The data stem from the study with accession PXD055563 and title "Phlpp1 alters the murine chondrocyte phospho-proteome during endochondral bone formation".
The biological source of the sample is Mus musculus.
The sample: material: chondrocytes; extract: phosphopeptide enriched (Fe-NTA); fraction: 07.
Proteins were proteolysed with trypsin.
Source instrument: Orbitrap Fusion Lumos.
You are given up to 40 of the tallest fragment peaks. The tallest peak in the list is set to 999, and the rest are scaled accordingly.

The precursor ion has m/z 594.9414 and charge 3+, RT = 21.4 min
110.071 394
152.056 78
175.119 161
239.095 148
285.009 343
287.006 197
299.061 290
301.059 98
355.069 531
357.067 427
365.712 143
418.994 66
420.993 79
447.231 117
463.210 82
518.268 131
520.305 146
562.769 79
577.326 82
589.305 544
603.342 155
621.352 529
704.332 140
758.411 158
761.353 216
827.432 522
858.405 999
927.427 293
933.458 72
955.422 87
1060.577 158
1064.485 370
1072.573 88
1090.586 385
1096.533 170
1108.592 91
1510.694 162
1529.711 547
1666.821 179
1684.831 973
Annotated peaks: 175.12 = y1, 447.23 = y4, 518.27 = y5, 589.31 = y6, 704.33 = y7, 761.35 = y8, 858.41 = y9, 520.31 = b3, 621.35 = b4, 758.41 = b5, 463.21 = b6++, 927.43 = y10-H3PO4, 1064.49 = y11-H3PO4, 603.34 = b4-H2O, 827.43 = b6-H3PO4, 1096.53 = b9-H3PO4, 110.07 = immonium H
Candidate peptides:
* [TMTpro]-GTGTHS[Phospho]PGDAAGSQR: 99%
PTMs: a TMTpro tag on the N-terminus and phosphorylation on S6; Chemical formula: C62[13C]7H113N22[15N]2O29P; Monoisotopic mass: 1781.8018 Da; Mass error: +0.3 ppm; Share of listed intensity explained: 49%; Backbone bonds with an ion: 10 of 14; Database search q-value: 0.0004; Taxon: Mus musculus; Neutral mass: 1781.802 Da; Order not shown by the fragments: G1-G3, G12-Q14